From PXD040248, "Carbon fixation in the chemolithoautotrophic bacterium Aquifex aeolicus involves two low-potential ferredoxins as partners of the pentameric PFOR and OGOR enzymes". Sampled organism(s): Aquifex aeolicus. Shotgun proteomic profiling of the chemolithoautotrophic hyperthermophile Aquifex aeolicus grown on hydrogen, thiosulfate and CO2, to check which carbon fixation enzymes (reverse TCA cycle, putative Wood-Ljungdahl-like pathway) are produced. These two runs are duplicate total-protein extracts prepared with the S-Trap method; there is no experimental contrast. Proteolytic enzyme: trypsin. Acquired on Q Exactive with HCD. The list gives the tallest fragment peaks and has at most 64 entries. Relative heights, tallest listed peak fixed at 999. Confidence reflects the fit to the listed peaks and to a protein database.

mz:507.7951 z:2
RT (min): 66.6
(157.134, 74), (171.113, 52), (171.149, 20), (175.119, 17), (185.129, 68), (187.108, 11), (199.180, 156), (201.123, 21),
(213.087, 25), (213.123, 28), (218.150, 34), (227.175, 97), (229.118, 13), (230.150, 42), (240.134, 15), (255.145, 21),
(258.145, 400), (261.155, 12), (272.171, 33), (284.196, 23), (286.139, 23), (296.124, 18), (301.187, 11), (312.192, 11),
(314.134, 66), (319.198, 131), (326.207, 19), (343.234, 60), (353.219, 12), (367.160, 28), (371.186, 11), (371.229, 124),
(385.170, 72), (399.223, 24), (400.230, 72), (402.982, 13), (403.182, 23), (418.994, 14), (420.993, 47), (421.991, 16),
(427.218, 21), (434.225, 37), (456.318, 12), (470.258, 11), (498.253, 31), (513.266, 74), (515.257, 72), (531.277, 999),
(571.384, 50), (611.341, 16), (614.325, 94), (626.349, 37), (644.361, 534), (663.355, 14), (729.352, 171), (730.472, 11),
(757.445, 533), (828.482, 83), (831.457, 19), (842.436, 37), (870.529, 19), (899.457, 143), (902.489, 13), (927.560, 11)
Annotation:
internal GI	171.113
internal II-CO	199.180
y2-NH3	201.123
internal PD	213.087
y2	218.150
internal II	227.175
a3	230.150
b3-H2O	240.134
b3	258.145
internal GII	284.196
internal PDT-H2O	296.124
y3-H2O	301.187
internal PDT	314.134
y3	319.198
a4	343.234
b4-H2O	353.219
b4	371.229
internal PDTA	385.170
internal IPDT	427.218
y4	434.225
y5-H2O	513.266
y5	531.277
y6-H2O	626.349
y6	644.361
y7	757.445
y8	870.529
Hits:
#1 SGIIIPDTAK (confident, 99%)
Elemental formula: C45H79N11O15; Error: -0.1 ppm; Matched intensity: 72%; Bonds covered: 7 of 9; Organism: Aquifex aeolicus; Measured neutral mass: 1013.576 Da; Specificity: one end was not made by the enzyme; Residues the ladder does not order: S1-G2, A9-K10